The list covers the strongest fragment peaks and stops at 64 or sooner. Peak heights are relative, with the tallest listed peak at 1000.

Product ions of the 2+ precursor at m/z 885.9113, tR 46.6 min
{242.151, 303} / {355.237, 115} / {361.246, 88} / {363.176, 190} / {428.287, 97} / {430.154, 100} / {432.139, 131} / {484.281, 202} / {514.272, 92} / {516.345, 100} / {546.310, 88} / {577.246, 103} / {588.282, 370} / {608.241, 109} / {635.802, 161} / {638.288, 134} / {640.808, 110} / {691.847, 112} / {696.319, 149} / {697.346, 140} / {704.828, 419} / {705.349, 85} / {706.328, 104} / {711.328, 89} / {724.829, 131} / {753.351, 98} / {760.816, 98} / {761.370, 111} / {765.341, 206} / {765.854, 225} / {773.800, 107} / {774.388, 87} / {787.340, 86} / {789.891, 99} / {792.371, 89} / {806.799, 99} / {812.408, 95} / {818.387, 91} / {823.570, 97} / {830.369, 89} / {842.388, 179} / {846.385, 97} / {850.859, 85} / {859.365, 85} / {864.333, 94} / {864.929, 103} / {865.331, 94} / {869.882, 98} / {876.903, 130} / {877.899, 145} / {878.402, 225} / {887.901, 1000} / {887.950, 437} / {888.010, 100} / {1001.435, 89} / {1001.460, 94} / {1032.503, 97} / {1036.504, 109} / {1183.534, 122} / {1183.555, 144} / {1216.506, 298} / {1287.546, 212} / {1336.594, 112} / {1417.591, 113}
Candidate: IQLEASEQHM[Oxidation]PQLGC[Propionamide]
Assignment confidence: firm, 99%
Modified residues: oxidation on M10 and propionamide on C15
Elemental formula: C73H119N21O26S2
Share of listed intensity explained: 33%
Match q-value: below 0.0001
Protein match: Rap1 GTPase-activating protein 1 (RAP1GAP, P47736)
Protein positions: 649-663
Taxon: Homo sapiens
Measured neutral mass: 1769.808 Da
Matched peaks: y3 363.176 | y5 588.282 | y10 1216.506 | y11 1287.546 | y13²⁺ 765.341 | b2 242.151 | b3 355.237 | b4 484.281 | b9 1036.504 | b10 1183.534 | b11²⁺ 640.808 | b12²⁺ 704.828 | b13²⁺ 761.370 | b14²⁺ 789.891 | b12-NH3²⁺ 696.319 | prec-H2O²⁺ 876.903

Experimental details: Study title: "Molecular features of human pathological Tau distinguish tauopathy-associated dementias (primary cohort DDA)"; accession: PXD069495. The sample was taken from Homo sapiens. The sample: material: cerebral cortex; clinical group: chronic traumatic encephalopathy; extract: sarkosyl-insoluble fraction. Digestion enzyme: trypsin. These spectra were measured on timsTOF Pro.